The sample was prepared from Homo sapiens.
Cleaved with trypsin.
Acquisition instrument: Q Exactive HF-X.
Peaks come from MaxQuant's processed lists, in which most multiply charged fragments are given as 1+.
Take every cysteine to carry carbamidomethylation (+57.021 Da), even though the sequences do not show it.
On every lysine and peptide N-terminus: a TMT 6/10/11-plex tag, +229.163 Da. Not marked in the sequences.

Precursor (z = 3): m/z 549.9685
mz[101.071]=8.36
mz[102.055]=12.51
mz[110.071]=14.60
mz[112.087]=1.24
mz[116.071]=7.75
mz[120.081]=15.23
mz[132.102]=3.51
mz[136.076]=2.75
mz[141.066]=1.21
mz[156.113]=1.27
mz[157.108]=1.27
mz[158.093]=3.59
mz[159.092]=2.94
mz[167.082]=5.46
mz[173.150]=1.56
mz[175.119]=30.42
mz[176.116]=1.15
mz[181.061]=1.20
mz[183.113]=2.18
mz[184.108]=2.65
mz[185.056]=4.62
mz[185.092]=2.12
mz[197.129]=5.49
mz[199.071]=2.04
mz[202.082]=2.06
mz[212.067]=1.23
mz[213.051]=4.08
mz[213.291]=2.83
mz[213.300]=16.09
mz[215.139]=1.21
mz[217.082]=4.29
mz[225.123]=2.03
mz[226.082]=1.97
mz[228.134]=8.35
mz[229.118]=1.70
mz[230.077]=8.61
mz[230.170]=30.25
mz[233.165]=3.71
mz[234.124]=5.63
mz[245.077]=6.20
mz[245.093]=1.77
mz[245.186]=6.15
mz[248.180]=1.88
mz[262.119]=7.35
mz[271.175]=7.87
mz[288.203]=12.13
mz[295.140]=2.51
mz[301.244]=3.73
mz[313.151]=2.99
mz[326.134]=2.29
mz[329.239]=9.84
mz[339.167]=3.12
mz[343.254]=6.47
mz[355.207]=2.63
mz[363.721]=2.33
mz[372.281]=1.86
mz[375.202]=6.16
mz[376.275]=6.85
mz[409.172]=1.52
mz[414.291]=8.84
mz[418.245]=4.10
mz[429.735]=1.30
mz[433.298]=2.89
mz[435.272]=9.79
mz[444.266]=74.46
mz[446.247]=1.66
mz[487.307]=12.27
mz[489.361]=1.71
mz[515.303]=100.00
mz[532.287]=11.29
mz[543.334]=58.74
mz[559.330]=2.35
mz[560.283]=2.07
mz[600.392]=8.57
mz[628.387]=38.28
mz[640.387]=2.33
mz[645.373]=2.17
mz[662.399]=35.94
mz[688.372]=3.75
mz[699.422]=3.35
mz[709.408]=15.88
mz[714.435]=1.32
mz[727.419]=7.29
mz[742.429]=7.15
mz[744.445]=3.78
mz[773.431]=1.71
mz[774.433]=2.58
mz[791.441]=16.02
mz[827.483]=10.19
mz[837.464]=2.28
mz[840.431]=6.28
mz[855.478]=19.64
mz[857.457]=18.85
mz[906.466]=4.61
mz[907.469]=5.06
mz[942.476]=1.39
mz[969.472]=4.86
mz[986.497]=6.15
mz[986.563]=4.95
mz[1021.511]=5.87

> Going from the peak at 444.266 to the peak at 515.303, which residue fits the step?
Taking the difference yields 71.037, in agreement with alanine (A), residue mass 71.037.

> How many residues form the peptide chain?
12 residues long.

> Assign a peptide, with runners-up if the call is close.
VDALNDEINFLR (confidence 99%)

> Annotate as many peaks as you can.
imm(E) 102.055, imm(R-NH3) 112.087, imm(F) 120.081, y1-H2O 157.108, y1-NH3 158.093, y1 175.119, int. ND-CO 202.082, int. DE-CO 217.082, int. LN 228.134, int. ND 230.077, tag ion 230.170, int. NF-CO 234.124, int. DE 245.077, int. NF 262.119, y2-NH3 271.175, y2 288.203, a1 301.244, b1 329.239, int. INF 375.202, y3-NH3 418.245, y3 435.272, b2 444.266, a3 487.307, b3 515.303, y4-NH3 532.287, a4 600.392, b4 628.387, y5-NH3 645.373, y5 662.399, a5 714.435, b5 742.429, y6-H2O 773.431, y6 791.441, b6-NH3 840.431, b6 857.457, y7 906.466, y7 13C 907.469, b7-NH3 969.472, b7 986.497

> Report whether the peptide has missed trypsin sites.
Count: 0.

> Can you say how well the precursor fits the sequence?
Taking 549.9683 as the calculated m/z, the error equals +0.4 ppm.

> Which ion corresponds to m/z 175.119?
The ion at m/z 175.119 is y1, corresponding to the last residue (R), charge 1+.